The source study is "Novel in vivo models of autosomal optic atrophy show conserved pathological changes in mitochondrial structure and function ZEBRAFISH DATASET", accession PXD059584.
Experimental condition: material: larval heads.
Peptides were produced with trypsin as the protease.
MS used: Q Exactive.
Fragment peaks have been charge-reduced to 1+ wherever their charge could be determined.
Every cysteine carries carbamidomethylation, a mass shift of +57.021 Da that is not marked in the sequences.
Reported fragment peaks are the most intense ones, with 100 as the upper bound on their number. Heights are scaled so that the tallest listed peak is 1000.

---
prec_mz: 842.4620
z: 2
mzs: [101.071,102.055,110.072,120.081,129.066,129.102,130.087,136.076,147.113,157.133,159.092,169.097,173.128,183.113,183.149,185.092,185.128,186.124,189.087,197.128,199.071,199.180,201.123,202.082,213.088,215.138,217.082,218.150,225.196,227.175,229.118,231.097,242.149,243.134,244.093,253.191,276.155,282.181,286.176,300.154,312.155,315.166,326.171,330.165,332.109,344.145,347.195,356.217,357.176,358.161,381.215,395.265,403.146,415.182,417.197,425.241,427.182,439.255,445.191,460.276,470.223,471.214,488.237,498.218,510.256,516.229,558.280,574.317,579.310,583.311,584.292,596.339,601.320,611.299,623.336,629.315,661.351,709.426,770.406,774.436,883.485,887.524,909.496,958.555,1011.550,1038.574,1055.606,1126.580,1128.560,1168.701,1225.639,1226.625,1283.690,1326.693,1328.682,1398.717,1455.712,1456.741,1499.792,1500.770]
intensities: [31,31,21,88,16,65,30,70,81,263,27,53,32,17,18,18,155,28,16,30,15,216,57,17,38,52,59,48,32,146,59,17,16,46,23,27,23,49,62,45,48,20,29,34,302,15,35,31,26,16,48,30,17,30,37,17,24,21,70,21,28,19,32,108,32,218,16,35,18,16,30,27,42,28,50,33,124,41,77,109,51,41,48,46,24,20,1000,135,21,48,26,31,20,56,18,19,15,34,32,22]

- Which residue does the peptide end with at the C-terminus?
  Lysine, i.e. K.

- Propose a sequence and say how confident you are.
  1) AITDDLPALLSNLAEK | confident, 99%

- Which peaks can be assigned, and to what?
  102.055 imm. E; 129.102 y1-H2O; 130.087 y1-NH3; 147.113 y1; 157.133 a2; 169.097 int PA; 173.128 int LS-CO; 183.113 int LS-H2O; 185.128 b2; 189.087 int TD-CO; 197.128 int IT-H2O; 199.071 int TD-H2O; 199.180 int LL-CO; 201.123 int LS; 202.082 int SN; 215.138 int IT; 217.082 int TD; 227.175 int LL; 229.118 int DL; 276.155 y2; 282.181 int LPA; 286.176 b3; 315.166 int LSN; 326.171 int DLP; 330.165 y3-NH3; 332.109 int TDD; 344.145 int DDL; 347.195 y3; 395.265 int LPAL; 445.191 int ITDD; 460.276 y4; 488.237 a5; 498.218 b5-H2O; 516.229 b5; 574.317 y5; 596.339 int PALLSN; 601.320 a6; 611.299 b6-H2O; 629.315 b6; 661.351 y6; 774.436 y7; 887.524 y8; 958.555 y9; 1038.574 y10-NH3; 1055.606 y10; 1168.701 y11; 1499.792 y14

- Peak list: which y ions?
  y1, y2, y3, y4, y5, y6, y7, y8, y9, y10, y11 and y14.

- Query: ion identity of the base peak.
  mz=1055.606; ion=y10; description=the last 10 residues (PALLSNLAEK), charge 1+